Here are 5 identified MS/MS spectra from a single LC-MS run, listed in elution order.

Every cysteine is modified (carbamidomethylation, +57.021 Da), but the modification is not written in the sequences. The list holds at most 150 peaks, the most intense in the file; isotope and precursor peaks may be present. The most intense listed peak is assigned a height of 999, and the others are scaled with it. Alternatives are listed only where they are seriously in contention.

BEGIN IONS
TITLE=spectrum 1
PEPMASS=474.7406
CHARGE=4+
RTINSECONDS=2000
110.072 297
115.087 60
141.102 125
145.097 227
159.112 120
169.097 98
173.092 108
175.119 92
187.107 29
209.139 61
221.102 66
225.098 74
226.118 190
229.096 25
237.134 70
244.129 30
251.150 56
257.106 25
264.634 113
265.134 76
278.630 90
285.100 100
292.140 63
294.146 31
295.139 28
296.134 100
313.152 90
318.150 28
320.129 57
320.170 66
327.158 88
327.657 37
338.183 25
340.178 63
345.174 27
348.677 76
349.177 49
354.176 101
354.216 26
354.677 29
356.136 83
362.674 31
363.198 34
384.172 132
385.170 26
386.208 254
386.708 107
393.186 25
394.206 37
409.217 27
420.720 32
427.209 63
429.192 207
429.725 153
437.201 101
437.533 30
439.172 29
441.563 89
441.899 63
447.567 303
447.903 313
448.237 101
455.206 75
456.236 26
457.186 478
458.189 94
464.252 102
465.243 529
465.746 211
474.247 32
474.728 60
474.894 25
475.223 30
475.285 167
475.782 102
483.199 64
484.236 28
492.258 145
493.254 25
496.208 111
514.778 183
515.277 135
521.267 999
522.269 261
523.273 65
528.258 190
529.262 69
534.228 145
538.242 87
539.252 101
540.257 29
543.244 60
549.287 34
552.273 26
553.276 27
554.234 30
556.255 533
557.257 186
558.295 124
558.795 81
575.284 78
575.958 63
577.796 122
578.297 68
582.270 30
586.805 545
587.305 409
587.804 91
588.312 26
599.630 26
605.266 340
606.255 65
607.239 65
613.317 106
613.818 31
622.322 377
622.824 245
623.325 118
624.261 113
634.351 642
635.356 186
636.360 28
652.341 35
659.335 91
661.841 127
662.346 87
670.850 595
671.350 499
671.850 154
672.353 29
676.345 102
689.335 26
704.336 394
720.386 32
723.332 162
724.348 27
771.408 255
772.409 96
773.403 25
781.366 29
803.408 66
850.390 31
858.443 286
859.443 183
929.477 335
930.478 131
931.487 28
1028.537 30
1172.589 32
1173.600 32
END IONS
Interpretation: TAM[Oxidation]HVPAGSVASHLGTTSR
Reliability: near certain
Intensity explained: 79%; From protein: Tumor necrosis factor ligand superfamily member 8 (TNFSF8, P32971); Observed mass: 1894.933 Da
Assigned peaks:
- 175.119: y1
- 363.198: y3
- 521.267: y5
- 634.351: y6
- 771.408: y7
- 386.208: y7 2+
- 858.443: y8
- 429.725: y8 2+
- 929.477: y9
- 465.243: y9 2+
- 1028.537: y10
- 514.778: y10 2+
- 558.295: y11 2+
- 1172.589: y12
- 586.805: y12 2+
- 622.322: y13 2+
- 670.850: y14 2+
- 447.567: y14 3+
- 720.386: y15 2+
- 575.284: y17 3+
- 173.092: b2
- 320.129: b3
- 457.186: b4
- 229.096: b4 2+
- 556.255: b5
- 278.630: b5 2+
- 327.158: b6 2+
- 724.348: b7
- 362.674: b7 2+
- 781.366: b8
- 484.236: b10 2+
- 420.720: y8-H2O 2+
- 456.236: y9-H2O 2+
- 549.287: y11-H2O 2+
- 577.796: y12-H2O 2+
- 613.317: y13-H2O 2+
- 661.841: y14-H2O 2+
- 393.186: b4-CH4SO
- 439.172: b4-H2O
- 492.258: b5-CH4SO
- 538.242: b5-H2O
- 318.150: b6-H2O 2+
- 850.390: b9-H2O
- 145.097: a2
- 429.192: a4
- 528.258: a5
- 141.102: internal PA-CO
- 159.112: internal SV-CO
- 169.097: internal PA
- 187.107: internal SV
- 209.139: internal HV-CO
- 225.098: internal SH
- 226.118: internal PAG
- 237.134: internal HV
- 244.129: internal GSV
- 251.150: internal HL
- 257.106: internal M[Oxidation]H-CO
- 285.100: internal M[Oxidation]H
- 296.134: internal ASH
- 313.152: internal PAGS
- 320.170: internal SHL-H2O
- 338.183: internal SHL
- 345.174: internal SVAS
- 356.136: internal AM[Oxidation]H
- 384.172: internal M[Oxidation]HV
- 409.217: internal ASHL
- 455.206: internal AM[Oxidation]HV
- 110.072: Imm-H
- 327.657: b6 2+ M+1
- 386.708: y7 2+ M+1
- 447.903: y14 3+ M+1
- 448.237: y14 3+ M+2
- 458.189: b4 M+1
- 465.746: y9 2+ M+1
- 515.277: y10 2+ M+1
- 522.269: y5 M+1
- 523.273: y5 M+2
- 529.262: a5 M+1
- 557.257: b5 M+1
- 558.795: y11 2+ M+1
- 578.297: y12-H2O 2+ M+1
- 587.305: y12 2+ M+1
- 587.804: y12 2+ M+2
- 613.818: y13-H2O 2+ M+1
- 622.824: y13 2+ M+1
- 623.325: y13 2+ M+2
- 635.356: y6 M+1
- 636.360: y6 M+2
- 662.346: y14-H2O 2+ M+1
- 671.350: y14 2+ M+1
- 671.850: y14 2+ M+2
- 672.353: y14 2+ M+3
- 772.409: y7 M+1
- 859.443: y8 M+1
- 930.478: y9 M+1
- 931.487: y9 M+2
- 1173.600: y12 M+1

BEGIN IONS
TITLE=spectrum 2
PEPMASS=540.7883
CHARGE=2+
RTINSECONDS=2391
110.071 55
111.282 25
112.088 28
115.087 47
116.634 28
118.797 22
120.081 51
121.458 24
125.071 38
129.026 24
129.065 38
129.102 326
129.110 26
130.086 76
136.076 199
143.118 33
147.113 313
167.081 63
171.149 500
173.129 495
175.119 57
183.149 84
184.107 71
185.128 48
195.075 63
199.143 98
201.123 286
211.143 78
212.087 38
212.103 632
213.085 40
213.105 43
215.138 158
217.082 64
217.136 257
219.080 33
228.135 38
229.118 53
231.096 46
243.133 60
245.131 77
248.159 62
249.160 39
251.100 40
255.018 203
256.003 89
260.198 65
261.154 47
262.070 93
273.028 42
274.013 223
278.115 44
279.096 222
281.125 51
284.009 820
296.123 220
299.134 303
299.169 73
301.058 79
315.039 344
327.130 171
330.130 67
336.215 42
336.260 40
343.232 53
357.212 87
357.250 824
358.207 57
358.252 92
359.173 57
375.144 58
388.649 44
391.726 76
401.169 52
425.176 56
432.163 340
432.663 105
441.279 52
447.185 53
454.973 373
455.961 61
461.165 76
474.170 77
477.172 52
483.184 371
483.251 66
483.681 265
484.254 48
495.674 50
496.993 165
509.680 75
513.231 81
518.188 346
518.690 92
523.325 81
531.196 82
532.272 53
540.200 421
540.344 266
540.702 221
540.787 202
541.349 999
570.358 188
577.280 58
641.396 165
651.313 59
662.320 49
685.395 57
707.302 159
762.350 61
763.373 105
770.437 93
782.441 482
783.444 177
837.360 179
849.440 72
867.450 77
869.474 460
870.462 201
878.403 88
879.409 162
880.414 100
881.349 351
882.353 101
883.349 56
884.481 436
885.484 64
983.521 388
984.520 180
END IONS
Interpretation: PNSPDNVPLK
Reliability: near certain
Intensity explained: 29%; From protein: Tumor necrosis factor ligand superfamily member 8 (TNFSF8, P32971); Observed mass: 1079.562 Da
Assigned peaks:
- 147.113: y1
- 260.198: y2
- 357.250: y3
- 570.358: y5
- 685.395: y6
- 782.441: y7
- 391.726: y7 2+
- 869.474: y8
- 983.521: y9
- 212.103: b2
- 299.134: b3
- 129.102: y1-H2O
- 130.086: y1-NH3
- 483.251: y9-H2O 2+
- 195.075: b2-NH3
- 281.125: b3-H2O
- 707.302: b7-NH3
- 184.107: a2
- 532.272: p-NH3 2+
- 540.787: p 2+
- 327.130: internal PDN
- 213.105: b2 M+1
- 358.252: y3 M+1
- 783.444: y7 M+1
- 984.520: y9 M+1

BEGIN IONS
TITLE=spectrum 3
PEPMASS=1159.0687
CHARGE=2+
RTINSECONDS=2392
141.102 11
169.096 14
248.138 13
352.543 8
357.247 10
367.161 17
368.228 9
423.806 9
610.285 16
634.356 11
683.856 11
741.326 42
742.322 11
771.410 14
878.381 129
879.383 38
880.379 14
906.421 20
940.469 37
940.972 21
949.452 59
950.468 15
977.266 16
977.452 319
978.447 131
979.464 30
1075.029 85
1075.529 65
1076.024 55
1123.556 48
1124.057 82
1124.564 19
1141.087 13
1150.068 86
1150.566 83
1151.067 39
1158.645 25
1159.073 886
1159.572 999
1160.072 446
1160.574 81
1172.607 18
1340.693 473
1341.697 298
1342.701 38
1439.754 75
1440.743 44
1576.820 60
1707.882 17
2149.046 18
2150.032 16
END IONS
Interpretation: APPGDTAMHVPAGSVASHLGTTSR
Reliability: very likely
Intensity explained: 96%; From protein: Tumor necrosis factor ligand superfamily member 8 (TNFSF8, P32971); Observed mass: 2316.123 Da
Assigned peaks:
- 634.356: y6
- 771.410: y7
- 1172.607: y12
- 1340.693: y14
- 1439.754: y15
- 1576.820: y16
- 1707.882: y17
- 940.469: y19 2+
- 2149.046: y22
- 1075.029: y22 2+
- 1123.556: y23 2+
- 169.096: b2
- 610.285: b7
- 741.326: b8
- 878.381: b9
- 977.452: b10
- 248.138: b3-H2O
- 141.102: a2
- 949.452: a10
- 1150.068: p-H2O 2+
- 1159.073: p 2+
- 367.161: internal PPGD
- 879.383: b9 M+1
- 880.379: b9 M+2
- 940.972: y19 2+ M+1
- 978.447: b10 M+1
- 1075.529: y22 2+ M+1
- 1076.024: y22 2+ M+2
- 1124.057: y23 2+ M+1
- 1124.564: y23 2+ M+2
- 1150.566: p-H2O 2+ M+1
- 1151.067: p-H2O 2+ M+2
- 1159.572: p 2+ M+1
- 1160.072: p 2+ M+2
- 1160.574: p 2+ M+3
- 1341.697: y14 M+1
- 1342.701: y14 M+2
- 2150.032: y22 M+1

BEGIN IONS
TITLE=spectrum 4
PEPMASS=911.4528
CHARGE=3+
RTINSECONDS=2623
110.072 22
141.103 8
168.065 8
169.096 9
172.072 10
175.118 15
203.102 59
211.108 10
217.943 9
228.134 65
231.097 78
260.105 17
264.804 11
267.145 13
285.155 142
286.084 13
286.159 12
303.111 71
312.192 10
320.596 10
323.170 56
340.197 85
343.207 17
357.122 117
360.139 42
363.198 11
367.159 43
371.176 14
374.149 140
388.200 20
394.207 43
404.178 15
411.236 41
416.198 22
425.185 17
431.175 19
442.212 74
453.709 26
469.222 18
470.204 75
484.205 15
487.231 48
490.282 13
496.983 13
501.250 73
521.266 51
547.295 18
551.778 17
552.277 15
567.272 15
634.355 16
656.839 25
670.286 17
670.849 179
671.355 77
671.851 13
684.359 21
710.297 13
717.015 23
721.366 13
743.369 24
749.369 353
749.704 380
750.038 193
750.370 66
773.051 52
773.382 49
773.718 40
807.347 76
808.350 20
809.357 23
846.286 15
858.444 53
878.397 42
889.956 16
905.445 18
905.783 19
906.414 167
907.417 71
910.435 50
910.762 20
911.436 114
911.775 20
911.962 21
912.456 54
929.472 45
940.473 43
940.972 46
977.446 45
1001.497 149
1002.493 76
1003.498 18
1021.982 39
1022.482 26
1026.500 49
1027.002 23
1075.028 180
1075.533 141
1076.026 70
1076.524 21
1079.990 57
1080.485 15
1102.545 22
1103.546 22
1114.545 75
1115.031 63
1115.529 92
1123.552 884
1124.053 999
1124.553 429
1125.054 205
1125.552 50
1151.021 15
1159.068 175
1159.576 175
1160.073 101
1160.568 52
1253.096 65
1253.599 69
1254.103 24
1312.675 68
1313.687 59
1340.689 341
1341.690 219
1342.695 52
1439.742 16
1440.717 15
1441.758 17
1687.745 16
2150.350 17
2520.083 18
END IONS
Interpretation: LNGMAPPGDTAMHVPAGSVASHLGTTSR
Reliability: very likely
Intensity explained: 63%; From protein: Tumor necrosis factor ligand superfamily member 8 (TNFSF8, P32971); Observed mass: 2731.337 Da
Assigned peaks:
- 175.118: y1
- 363.198: y3
- 521.266: y5
- 634.355: y6
- 858.444: y8
- 929.472: y9
- 1340.689: y14
- 670.849: y14 2+
- 1439.742: y15
- 889.956: y18 2+
- 940.473: y19 2+
- 1026.500: y21 2+
- 1075.028: y22 2+
- 1123.552: y23 2+
- 1159.068: y24 2+
- 1253.096: y26 2+
- 228.134: b2
- 285.155: b3
- 416.198: b4
- 487.231: b5
- 1114.545: y23-H2O 2+
- 1115.031: y23-NH3 2+
- 211.108: b2-NH3
- 267.145: b3-H2O
- 469.222: b5-H2O
- 470.204: b5-NH3
- 1687.745: b18-NH3
- 388.200: a4
- 905.445: p-H2O 3+
- 141.103: internal AP-CO
- 169.096: internal AP
- 172.072: internal NG
- 203.102: internal TT
- 260.105: internal GMA
- 303.111: internal NGM
- 323.170: internal APPG
- 367.159: internal PPGD
- 374.149: internal NGMA
- 110.072: Imm-H
- 286.159: b3 M+1
- 671.355: y14 2+ M+1
- 905.783: p-H2O 3+ M+1
- 940.972: y19 2+ M+1
- 1027.002: y21 2+ M+1
- 1075.533: y22 2+ M+1
- 1076.026: y22 2+ M+2
- 1076.524: y22 2+ M+3
- 1115.529: y23-NH3 2+ M+1
- 1124.053: y23 2+ M+1
- 1124.553: y23 2+ M+2
- 1125.054: y23 2+ M+3
- 1159.576: y24 2+ M+1
- 1160.073: y24 2+ M+2
- 1160.568: y24 2+ M+3
- 1253.599: y26 2+ M+1
- 1254.103: y26 2+ M+2
- 1341.690: y14 M+1
- 1342.695: y14 M+2

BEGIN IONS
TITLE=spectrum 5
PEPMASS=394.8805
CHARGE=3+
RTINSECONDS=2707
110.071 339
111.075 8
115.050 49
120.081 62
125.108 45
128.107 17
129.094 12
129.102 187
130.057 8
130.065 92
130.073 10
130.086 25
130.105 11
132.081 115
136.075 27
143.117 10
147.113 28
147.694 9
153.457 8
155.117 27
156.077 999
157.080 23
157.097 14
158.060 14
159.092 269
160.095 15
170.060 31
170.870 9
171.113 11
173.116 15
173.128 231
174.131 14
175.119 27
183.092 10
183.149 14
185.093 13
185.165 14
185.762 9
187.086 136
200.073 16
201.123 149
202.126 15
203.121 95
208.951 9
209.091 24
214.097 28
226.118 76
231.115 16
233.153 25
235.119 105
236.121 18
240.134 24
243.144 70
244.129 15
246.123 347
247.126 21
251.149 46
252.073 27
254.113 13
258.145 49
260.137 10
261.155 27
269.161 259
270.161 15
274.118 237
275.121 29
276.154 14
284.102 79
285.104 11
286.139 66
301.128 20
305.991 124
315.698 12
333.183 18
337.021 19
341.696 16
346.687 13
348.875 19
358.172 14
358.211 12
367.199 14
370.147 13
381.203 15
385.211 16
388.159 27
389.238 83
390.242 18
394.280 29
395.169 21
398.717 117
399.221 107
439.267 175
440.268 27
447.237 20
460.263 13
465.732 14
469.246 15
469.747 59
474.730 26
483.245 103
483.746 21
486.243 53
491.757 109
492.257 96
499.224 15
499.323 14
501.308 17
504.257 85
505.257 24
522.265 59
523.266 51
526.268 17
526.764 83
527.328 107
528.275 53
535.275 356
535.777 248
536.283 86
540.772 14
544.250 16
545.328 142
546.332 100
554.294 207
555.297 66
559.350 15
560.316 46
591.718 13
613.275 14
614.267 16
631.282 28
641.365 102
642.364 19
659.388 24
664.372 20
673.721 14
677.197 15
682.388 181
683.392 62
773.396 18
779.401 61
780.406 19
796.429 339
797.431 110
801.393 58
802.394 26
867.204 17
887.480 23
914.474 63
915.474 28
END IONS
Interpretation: LSWNKDGILH
Reliability: near certain
Intensity explained: 65%; From protein: Tumor necrosis factor ligand superfamily member 8 (TNFSF8, P32971); Observed mass: 1181.620 Da
Assigned peaks:
- 156.077: y1
- 269.161: y2
- 439.267: y4
- 554.294: y5
- 682.388: y6
- 341.696: y6 2+
- 796.429: y7
- 398.717: y7 2+
- 491.757: y8 2+
- 535.275: y9 2+
- 201.123: b2
- 801.393: b7
- 914.474: b8
- 251.149: y2-H2O
- 664.372: y6-H2O
- 333.183: y6-NH3 2+
- 779.401: y7-NH3
- 483.245: y8-NH3 2+
- 526.268: y9-H2O 2+
- 526.764: y9-NH3 2+
- 173.128: a2
- 773.396: a7
- 143.117: internal GI-CO
- 171.113: internal GI
- 243.144: internal NK
- 244.129: internal KD
- 246.123: internal SW-CO
- 274.118: internal SW
- 286.139: internal DGI
- 301.128: internal WN
- 358.172: internal NKD
- 388.159: internal SWN
- 399.221: internal DGIL
- 544.250: internal WNKD
- 110.071: Imm-H
- 159.092: Imm-W
- 111.075: Imm-H M+1
- 157.080: y1 M+1
- 160.095: Imm-W M+1
- 174.131: a2 M+1
- 202.126: b2 M+1
- 247.126: internal SW-CO M+1
- 270.161: y2 M+1
- 275.121: internal SW M+1
- 440.268: y4 M+1
- 483.746: y8-NH3 2+ M+1
- 492.257: y8 2+ M+1
- 535.777: y9 2+ M+1
- 536.283: y9 2+ M+2
- 555.297: y5 M+1
- 683.392: y6 M+1
- 780.406: y7-NH3 M+1
- 797.431: y7 M+1
- 802.394: b7 M+1
- 915.474: b8 M+1

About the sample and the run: The analysed material came from Homo sapiens. Spectra were acquired by HCD fragmentation.